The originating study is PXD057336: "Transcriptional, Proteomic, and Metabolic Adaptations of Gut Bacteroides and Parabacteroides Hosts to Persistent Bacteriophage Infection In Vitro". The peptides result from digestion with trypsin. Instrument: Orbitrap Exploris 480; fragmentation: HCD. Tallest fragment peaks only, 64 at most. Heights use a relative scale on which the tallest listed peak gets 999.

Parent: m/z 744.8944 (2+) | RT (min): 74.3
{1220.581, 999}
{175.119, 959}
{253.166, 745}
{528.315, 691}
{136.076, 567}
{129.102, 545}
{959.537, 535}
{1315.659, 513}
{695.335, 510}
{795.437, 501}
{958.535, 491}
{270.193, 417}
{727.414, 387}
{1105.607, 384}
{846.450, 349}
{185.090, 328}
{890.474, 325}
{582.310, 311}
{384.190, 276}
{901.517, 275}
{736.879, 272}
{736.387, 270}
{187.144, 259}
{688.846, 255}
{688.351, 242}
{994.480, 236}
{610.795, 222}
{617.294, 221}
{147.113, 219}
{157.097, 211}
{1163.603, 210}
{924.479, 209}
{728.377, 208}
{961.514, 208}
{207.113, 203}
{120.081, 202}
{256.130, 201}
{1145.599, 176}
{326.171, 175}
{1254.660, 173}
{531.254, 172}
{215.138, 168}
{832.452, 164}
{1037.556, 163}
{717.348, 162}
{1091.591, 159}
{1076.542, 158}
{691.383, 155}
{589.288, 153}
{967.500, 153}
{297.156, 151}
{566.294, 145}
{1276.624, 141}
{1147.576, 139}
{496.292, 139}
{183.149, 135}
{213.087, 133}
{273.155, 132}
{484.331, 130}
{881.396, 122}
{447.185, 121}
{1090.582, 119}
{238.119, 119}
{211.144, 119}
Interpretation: SPAQFGPLYPGNIK
Match probability: 0.99
PTMs: none
Elemental formula: C70H105N17O19
Calculated monoisotopic mass: 1487.7773 Da
Share of listed intensity explained: 32%
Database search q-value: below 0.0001
Order taken from the database: S1-P2, P7-L8, P10-I13
Ion assignments: 528.315 is y5, 136.076 is Y immonium, 129.102 is y1-H2O, 959.537 is y9 iso1, 958.535 is y9, 1105.607 is y10, 185.090 is b2, 384.190 is b4, 901.517 is y8, 736.387 is p-NH3++, 147.113 is y1, 157.097 is a2, 120.081 is F immonium, 256.130 is b3, 531.254 is b5, 691.383 is y6, 297.156 is PAQ internal, 238.119 is b3-H2O